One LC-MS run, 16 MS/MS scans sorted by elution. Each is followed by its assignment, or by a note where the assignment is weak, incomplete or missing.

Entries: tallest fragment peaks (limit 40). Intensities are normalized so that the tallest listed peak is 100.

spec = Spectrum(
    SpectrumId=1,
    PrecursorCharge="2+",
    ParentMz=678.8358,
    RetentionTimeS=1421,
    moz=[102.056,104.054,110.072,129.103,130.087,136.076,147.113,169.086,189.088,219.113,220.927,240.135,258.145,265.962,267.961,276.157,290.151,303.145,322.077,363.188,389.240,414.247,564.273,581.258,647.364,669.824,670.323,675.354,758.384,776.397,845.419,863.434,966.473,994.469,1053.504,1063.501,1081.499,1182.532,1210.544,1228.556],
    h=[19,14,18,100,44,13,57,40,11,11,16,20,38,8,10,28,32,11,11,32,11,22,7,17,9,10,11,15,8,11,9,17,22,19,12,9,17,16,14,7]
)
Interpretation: YRNQLTSMSEK (confidence 99%)
Mods: none
Backbone bonds with an ion: 6 of 10
Protein: Flagellar motor rotation protein MotB (MotB, Q1PZJ0)
Ion assignments: [(147.113, "y1"), (276.157, "y2"), (363.188, "y3"), (581.258, "y5"), (675.354, "b5"), (776.397, "b6"), (863.434, "b7"), (994.469, "b8"), (1081.499, "b9"), (1210.544, "b10"), (129.103, "y1-H2O"), (130.087, "y1-NH3"), (258.145, "y2-H2O"), (303.145, "b2-NH3"), (758.384, "b6-H2O"), (845.419, "b7-H2O"), (1063.501, "b9-H2O"), (647.364, "a5"), (966.473, "a8"), (1053.504, "a9"), (669.824, "p-H2O++"), (670.323, "p-NH3++"), (189.088, "TS internal"), (102.056, "imm. E"), (104.054, "imm. M"), (136.076, "imm. Y")]

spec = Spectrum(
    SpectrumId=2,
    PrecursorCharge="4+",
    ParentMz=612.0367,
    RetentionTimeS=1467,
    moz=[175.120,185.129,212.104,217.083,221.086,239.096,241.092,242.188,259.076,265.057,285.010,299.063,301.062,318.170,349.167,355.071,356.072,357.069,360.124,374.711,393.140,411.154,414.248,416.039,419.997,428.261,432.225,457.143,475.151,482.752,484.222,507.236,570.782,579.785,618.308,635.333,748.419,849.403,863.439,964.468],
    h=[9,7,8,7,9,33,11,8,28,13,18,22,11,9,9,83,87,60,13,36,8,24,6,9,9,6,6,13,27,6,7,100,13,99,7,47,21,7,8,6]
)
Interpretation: IAPNDESKTEGDSVKENTDMHK (confidence 60%) or something unlisted (confidence 40%)
Ion assignments: [(185.129, "b2")]

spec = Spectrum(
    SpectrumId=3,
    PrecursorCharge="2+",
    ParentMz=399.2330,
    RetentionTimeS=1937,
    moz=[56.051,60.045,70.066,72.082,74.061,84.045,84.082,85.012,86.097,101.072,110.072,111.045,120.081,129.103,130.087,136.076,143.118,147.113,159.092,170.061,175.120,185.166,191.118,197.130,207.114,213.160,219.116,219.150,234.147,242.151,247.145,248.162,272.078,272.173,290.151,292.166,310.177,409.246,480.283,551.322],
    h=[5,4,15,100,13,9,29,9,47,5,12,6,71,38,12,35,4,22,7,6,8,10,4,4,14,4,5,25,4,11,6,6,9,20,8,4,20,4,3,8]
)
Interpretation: VFAAVYK (confidence 99%)
Mods: none
Backbone bonds with an ion: 5 of 6
Ion assignments: [(147.113, "y1"), (310.177, "y2"), (409.246, "y3"), (480.283, "y4"), (551.322, "y5"), (247.145, "b2"), (129.103, "y1-H2O"), (130.087, "y1-NH3"), (292.166, "y2-H2O"), (219.150, "a2"), (242.151, "AAV internal"), (290.151, "FAA internal"), (72.082, "imm. V"), (84.082, "imm. K-NH3"), (120.081, "imm. F"), (136.076, "imm. Y")]

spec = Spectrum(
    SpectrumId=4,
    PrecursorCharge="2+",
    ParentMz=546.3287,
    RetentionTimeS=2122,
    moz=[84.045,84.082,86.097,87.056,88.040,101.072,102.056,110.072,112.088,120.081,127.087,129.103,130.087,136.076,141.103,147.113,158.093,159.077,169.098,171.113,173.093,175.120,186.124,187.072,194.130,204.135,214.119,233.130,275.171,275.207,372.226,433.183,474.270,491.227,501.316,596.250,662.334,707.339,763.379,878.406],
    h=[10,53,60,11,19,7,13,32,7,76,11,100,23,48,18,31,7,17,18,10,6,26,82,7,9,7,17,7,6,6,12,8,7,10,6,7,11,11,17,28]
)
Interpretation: DAFKELLKK (confidence 90%)
Mods: none
Backbone bonds with an ion: 3 of 8
Ion assignments: [(147.113, "y1"), (275.207, "y2"), (187.072, "b2"), (129.103, "y1-H2O"), (130.087, "y1-NH3"), (88.040, "a1"), (159.077, "a2"), (84.045, "imm. E-H2O"), (84.082, "imm. K-NH3"), (86.097, "imm. L/I"), (102.056, "imm. E"), (120.081, "imm. F")]

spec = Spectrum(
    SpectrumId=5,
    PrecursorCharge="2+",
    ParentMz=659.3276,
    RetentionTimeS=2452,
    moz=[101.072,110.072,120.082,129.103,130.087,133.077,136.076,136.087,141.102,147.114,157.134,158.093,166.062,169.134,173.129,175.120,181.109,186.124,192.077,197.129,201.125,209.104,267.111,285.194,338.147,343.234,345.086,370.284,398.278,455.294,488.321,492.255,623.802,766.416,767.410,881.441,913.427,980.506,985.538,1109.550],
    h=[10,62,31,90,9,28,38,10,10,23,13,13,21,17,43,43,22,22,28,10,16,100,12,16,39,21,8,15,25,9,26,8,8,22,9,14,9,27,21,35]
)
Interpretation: AHEVDYDTLVR (confidence 99%)
Mods: none
Backbone bonds with an ion: 7 of 10
Protein: Putative membrane protein (KsCSTR_41540, Q1PXM7)
Ion assignments: [(175.120, "y1"), (488.321, "y4"), (766.416, "y6"), (881.441, "y7"), (980.506, "y8"), (1109.550, "y9"), (623.802, "y10++"), (209.104, "b2"), (338.147, "b3"), (158.093, "y1-NH3"), (181.109, "a2"), (267.111, "HE internal"), (110.072, "imm. H"), (136.076, "imm. Y")]

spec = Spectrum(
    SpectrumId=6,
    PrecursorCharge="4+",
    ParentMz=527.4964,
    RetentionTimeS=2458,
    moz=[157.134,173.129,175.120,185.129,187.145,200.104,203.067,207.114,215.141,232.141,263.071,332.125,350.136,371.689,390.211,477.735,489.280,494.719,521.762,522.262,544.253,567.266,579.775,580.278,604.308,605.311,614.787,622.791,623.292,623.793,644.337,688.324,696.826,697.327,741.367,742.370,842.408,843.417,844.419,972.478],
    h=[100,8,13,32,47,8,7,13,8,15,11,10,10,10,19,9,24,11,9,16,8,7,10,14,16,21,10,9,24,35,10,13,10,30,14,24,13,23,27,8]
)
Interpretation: TLM[Oxidation]DTINNTVNDKDM[Oxidation]HGR (confidence 90%)
Mods: oxidation on M3 and oxidation on M15
Backbone bonds with an ion: 5 of 17
Ion assignments: [(175.120, "y1"), (232.141, "y2"), (494.719, "y8++"), (544.253, "y9++"), (215.141, "b2"), (567.266, "y5-CH4SO"), (187.145, "a2")]

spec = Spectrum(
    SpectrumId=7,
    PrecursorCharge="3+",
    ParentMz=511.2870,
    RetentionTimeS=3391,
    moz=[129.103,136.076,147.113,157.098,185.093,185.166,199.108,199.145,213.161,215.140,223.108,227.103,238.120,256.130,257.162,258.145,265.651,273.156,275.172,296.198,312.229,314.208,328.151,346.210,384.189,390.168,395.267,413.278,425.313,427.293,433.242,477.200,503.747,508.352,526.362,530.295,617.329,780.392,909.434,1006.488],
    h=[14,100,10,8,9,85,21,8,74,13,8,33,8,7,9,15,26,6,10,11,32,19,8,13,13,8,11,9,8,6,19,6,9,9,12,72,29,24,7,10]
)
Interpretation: IVVITPEYSPSAQK (confidence 50%) or LVVITPEYSPSAQK (confidence 50%)
Leucine and isoleucine cannot be told apart here.
Ion assignments, taking the likeliest candidate: [(147.113, "y1"), (275.172, "y2"), (346.210, "y3"), (433.242, "y4"), (530.295, "y5"), (265.651, "y5++"), (617.329, "y6"), (780.392, "y7"), (909.434, "y8"), (1006.488, "y9"), (503.747, "y9++"), (213.161, "b2"), (312.229, "b3"), (425.313, "b4"), (526.362, "b5"), (129.103, "y1-H2O"), (257.162, "y2-H2O"), (258.145, "y2-NH3"), (508.352, "b5-H2O"), (185.166, "a2"), (157.098, "SP-CO internal"), (185.093, "SP internal"), (199.108, "TP internal"), (199.145, "VV internal"), (215.140, "IT internal"), (227.103, "PE internal"), (238.120, "PSA-H2O internal"), (256.130, "PSA internal"), (296.198, "VIT-H2O internal"), (314.208, "VIT internal"), (328.151, "TPE internal"), (384.189, "PSAQ internal"), (390.168, "PEY internal"), (413.278, "VVIT internal"), (477.200, "PEYS internal"), (136.076, "imm. Y")]

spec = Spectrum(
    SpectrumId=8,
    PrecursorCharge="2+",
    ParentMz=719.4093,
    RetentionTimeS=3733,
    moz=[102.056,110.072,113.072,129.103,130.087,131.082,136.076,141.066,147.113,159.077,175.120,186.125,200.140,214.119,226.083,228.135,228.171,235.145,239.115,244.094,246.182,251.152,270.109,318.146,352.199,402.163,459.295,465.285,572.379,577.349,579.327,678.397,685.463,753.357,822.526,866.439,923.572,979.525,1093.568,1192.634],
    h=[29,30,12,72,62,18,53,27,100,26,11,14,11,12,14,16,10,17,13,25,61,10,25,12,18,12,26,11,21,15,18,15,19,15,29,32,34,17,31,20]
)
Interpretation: GTENLTHLINVVK (confidence 99%)
Mods: none
Backbone bonds with an ion: 10 of 12
Protein: Formate--tetrahydrofolate ligase (ftsH, Q1PUK7)
Ion assignments: [(147.113, "y1"), (246.182, "y2"), (459.295, "y4"), (572.379, "y5"), (685.463, "y6"), (822.526, "y7"), (923.572, "y8"), (159.077, "b2"), (402.163, "b4"), (753.357, "b7"), (866.439, "b8"), (979.525, "b9"), (1093.568, "b10"), (1192.634, "b11"), (129.103, "y1-H2O"), (130.087, "y1-NH3"), (228.171, "y2-H2O"), (141.066, "b2-H2O"), (270.109, "b3-H2O"), (131.082, "a2"), (186.125, "NV-CO internal"), (200.140, "NL-CO internal"), (214.119, "NV internal"), (226.083, "EN-H2O internal"), (228.135, "NL internal"), (239.115, "TH internal"), (244.094, "EN internal"), (251.152, "HL internal"), (352.199, "LTH internal"), (465.285, "LTHL internal"), (102.056, "imm. E"), (110.072, "imm. H")]

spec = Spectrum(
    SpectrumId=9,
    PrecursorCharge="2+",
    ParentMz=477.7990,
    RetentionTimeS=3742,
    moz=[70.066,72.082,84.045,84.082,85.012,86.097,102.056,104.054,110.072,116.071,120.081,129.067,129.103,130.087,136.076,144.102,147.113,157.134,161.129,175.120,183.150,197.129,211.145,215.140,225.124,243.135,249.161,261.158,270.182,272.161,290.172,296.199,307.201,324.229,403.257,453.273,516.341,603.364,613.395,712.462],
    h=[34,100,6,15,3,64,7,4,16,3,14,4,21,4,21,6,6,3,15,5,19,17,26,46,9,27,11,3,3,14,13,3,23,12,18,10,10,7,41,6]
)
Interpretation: EIIPEIIK (confidence 90%)
Mods: none
Backbone bonds with an ion: 3 of 7
Protein: Glucose-1-phosphate adenylyltransferase (glgC, Q1PUT0)
Ion assignments: [(147.113, "y1"), (712.462, "y6"), (243.135, "b2"), (453.273, "b4"), (129.103, "y1-H2O"), (130.087, "y1-NH3"), (225.124, "b2-H2O"), (102.056, "a1"), (215.140, "a2"), (324.229, "IIP internal"), (70.066, "imm. P"), (84.045, "imm. E-H2O"), (84.082, "imm. K-NH3"), (86.097, "imm. L/I")]

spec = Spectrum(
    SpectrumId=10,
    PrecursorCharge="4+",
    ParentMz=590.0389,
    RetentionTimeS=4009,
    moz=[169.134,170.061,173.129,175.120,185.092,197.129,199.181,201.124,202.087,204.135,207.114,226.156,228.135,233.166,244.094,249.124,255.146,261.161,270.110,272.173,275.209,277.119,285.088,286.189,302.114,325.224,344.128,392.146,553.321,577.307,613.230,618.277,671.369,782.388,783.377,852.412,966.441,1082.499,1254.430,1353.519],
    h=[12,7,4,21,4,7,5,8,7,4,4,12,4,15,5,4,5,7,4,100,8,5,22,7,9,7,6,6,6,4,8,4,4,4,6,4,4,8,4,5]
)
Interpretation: GVWDPVKTGYTAGNENDFMKK (confidence 90%)
Mods: none
Backbone bonds with an ion: 5 of 20
Protein: Nitrite oxidoreductase subunit A (narG, Q1PZD8)
Ion assignments: [(275.209, "y2"), (553.321, "y4"), (782.388, "y6"), (1082.499, "y9"), (852.412, "y15++")]

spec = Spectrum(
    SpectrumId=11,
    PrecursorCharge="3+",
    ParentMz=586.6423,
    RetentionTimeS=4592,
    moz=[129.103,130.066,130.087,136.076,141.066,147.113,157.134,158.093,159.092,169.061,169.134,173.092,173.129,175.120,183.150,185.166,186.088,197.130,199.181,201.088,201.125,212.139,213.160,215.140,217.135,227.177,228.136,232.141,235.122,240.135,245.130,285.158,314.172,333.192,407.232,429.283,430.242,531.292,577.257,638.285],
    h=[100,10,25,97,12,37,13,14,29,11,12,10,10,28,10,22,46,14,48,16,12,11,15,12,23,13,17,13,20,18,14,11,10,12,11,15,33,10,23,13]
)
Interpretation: ANVVQKVEAELSEEGR (confidence 90%)
Mods: none
Backbone bonds with an ion: 5 of 15
Protein: Strongly similar to cd1 nitrite reductase NirS (nirS, Q1Q4F5)
Ion assignments: [(175.120, "y1"), (232.141, "y2"), (577.257, "y5"), (186.088, "b2"), (285.158, "b3"), (169.061, "b2-NH3"), (158.093, "a2")]

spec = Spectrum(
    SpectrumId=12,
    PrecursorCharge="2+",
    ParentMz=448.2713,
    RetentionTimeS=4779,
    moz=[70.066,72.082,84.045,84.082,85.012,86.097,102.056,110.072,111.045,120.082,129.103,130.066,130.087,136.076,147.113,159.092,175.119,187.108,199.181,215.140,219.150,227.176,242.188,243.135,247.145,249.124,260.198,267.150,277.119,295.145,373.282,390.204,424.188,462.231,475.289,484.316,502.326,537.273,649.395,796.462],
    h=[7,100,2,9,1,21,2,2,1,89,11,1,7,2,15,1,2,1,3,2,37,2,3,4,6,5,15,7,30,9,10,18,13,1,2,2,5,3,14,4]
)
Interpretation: VFFELLK (confidence 99%)
Mods: none
Backbone bonds with an ion: 6 of 6
Protein: SPOR domain-containing protein (KsCSTR_43070, Q1PX67)
Ion assignments: [(147.113, "y1"), (260.198, "y2"), (373.282, "y3"), (502.326, "y4"), (649.395, "y5"), (796.462, "y6"), (247.145, "b2"), (129.103, "y1-H2O"), (130.087, "y1-NH3"), (242.188, "y2-H2O"), (484.316, "y4-H2O"), (219.150, "a2"), (199.181, "LL-CO internal"), (215.140, "EL-CO internal"), (227.176, "LL internal"), (243.135, "EL internal"), (249.124, "FE-CO internal"), (267.150, "FF-CO internal"), (277.119, "FE internal"), (295.145, "FF internal"), (390.204, "FEL internal"), (424.188, "FFE internal"), (537.273, "FFEL internal"), (72.082, "imm. V"), (84.045, "imm. E-H2O"), (84.082, "imm. K-NH3"), (86.097, "imm. L/I"), (102.056, "imm. E"), (120.082, "imm. F")]

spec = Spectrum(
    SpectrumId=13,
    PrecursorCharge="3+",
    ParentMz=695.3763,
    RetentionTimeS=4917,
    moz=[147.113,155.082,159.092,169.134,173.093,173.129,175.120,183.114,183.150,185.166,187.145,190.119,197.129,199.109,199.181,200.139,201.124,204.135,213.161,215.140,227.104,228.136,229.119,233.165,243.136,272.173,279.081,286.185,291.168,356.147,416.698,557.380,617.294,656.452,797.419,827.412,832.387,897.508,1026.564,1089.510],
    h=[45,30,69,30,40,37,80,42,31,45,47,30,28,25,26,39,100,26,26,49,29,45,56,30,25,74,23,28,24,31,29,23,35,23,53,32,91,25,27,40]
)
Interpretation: VKQQLSNLDLIPEEWSGK (confidence 90%)
Mods: none
Backbone bonds with an ion: 5 of 17
Protein: Translation initiation factor IF-2 (infB, Q1Q1G5)
Ion assignments: [(147.113, "y1"), (204.135, "y2"), (291.168, "y3"), (832.387, "y7"), (416.698, "y7++"), (1026.564, "b9"), (159.092, "imm. W")]

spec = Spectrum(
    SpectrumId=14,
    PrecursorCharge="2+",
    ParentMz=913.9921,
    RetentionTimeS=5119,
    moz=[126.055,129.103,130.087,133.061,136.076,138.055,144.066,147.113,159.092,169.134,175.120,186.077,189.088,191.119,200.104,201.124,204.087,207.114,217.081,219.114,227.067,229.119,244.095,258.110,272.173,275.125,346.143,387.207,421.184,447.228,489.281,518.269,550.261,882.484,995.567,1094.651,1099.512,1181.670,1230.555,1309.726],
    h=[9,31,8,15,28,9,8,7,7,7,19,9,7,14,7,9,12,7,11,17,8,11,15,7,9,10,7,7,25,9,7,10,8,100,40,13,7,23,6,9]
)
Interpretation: AFLDAQSVIPGGVNSPVR (confidence 90%)
Mods: none
Backbone bonds with an ion: 8 of 17
Protein: Glutamate-1-semialdehyde 2,1-aminomutase (hemL, Q1Q3G1)
Ion assignments: [(175.120, "y1"), (882.484, "y9"), (995.567, "y10"), (1094.651, "y11"), (1181.670, "y12"), (1309.726, "y13"), (219.114, "b2"), (447.228, "b4"), (518.269, "b5"), (489.281, "y10-H2O++"), (191.119, "a2"), (200.104, "AQ internal"), (201.124, "LD-CO internal"), (229.119, "LD internal")]

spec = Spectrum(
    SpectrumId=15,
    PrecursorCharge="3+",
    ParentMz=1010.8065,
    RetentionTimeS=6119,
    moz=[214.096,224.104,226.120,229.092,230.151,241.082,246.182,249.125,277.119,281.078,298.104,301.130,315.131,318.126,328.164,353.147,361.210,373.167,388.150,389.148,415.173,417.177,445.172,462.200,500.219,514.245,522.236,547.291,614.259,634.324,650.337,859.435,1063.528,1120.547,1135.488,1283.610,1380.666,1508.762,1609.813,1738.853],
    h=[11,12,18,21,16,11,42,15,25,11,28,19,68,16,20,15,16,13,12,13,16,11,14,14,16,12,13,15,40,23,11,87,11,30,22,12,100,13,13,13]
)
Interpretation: GQEFMWWNNVETKPYGGFPQSWDVK (confidence 99%)
Mods: none
Backbone bonds with an ion: 14 of 24
Protein: Nitrite oxidoreductase subunit B (narH, Q1PZD5)
Ion assignments: [(246.182, "y2"), (361.210, "y3"), (547.291, "y4"), (634.324, "y5"), (859.435, "y7"), (1063.528, "y9"), (1120.547, "y10"), (1283.610, "y11"), (1380.666, "y12"), (1508.762, "y13"), (1609.813, "y14"), (1738.853, "y15"), (315.131, "b3"), (462.200, "b4"), (298.104, "b3-NH3"), (445.172, "b4-NH3"), (226.120, "PQ internal"), (229.092, "NN internal"), (230.151, "TK internal"), (249.125, "EF-CO internal"), (277.119, "EF internal"), (301.130, "WN internal"), (318.126, "MW internal"), (328.164, "NNV internal"), (373.167, "WW internal"), (389.148, "SWD internal"), (415.173, "WNN internal"), (514.245, "WNNV internal"), (522.236, "PYGGF internal"), (614.259, "PQSWD internal")]

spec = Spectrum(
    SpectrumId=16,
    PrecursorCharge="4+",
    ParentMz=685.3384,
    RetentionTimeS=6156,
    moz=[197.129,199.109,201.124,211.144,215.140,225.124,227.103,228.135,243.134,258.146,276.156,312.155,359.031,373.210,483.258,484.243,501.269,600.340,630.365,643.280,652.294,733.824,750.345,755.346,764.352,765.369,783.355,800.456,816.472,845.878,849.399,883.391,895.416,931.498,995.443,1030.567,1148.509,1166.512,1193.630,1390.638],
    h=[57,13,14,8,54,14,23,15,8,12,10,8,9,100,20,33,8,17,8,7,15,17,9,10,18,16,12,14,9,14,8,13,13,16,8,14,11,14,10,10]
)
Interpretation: ELSDDERWYLTHYVMSLVQPEK (confidence 90%)
Mods: none
Backbone bonds with an ion: 9 of 21
Protein: C-type diheme-containing protein (KsCSTR_49500, Q1PVE1)
Ion assignments: [(276.156, "y2"), (373.210, "y3"), (501.269, "y4"), (600.340, "y5"), (800.456, "y7"), (931.498, "y8"), (1030.567, "y9"), (1193.630, "y10"), (243.134, "b2"), (258.146, "y2-H2O"), (483.258, "y4-H2O"), (484.243, "y4-NH3"), (225.124, "b2-H2O"), (312.155, "b3-H2O"), (1390.638, "b11-H2O"), (764.352, "b12-H2O++"), (845.878, "b13-H2O++"), (895.416, "b14-H2O++"), (215.140, "a2"), (199.109, "PE-CO internal"), (201.124, "LS internal"), (227.103, "PE internal"), (228.135, "VQ internal")]

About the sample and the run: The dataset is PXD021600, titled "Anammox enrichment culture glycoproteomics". Organisms in this study: Candidatus Kuenenia stuttgartensis and Candidatus Brocadia sapporoensis. Experimental condition: material: enrichment culture biomass. Enzyme: trypsin. The mass spectrometer used was Q Exactive, with HCD as the fragmentation method.